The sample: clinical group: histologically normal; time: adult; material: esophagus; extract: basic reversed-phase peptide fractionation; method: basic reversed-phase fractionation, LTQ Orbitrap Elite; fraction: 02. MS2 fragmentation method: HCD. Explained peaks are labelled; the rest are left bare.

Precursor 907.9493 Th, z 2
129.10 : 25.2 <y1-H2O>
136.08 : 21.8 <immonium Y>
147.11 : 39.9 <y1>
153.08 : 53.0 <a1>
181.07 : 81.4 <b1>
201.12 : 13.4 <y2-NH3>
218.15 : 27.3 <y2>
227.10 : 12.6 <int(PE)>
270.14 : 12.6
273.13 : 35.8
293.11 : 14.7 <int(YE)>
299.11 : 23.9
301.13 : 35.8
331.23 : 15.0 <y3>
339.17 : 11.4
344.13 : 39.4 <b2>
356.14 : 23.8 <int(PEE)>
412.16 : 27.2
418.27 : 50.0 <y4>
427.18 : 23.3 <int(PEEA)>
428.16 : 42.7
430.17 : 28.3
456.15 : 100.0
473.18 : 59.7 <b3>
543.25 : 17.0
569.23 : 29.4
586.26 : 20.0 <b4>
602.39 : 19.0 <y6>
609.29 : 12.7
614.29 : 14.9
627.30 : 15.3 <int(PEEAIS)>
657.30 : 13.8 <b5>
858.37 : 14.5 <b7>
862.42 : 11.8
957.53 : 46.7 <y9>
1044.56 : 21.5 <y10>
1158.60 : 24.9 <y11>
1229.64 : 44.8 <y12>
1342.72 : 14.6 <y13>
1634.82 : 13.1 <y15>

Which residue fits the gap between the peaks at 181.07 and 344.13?
A residue mass of 163.06, that of tyrosine (Y), matches the observed gap of 163.06.

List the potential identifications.
[Carbamyl]-HYEIANSPEEAISLAK [0.99]

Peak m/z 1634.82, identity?
The m/z 1634.82 peak is y15, meaning the last 15 residues (YEIANSPEEAISLAK), charge 1+.

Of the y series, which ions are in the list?
y1, y2, y3, y4, y6, y9, y10, y11, y12, y13 and y15.

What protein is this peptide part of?
14-3-3 protein sigma (SFN, P31947), residues 180 to 195.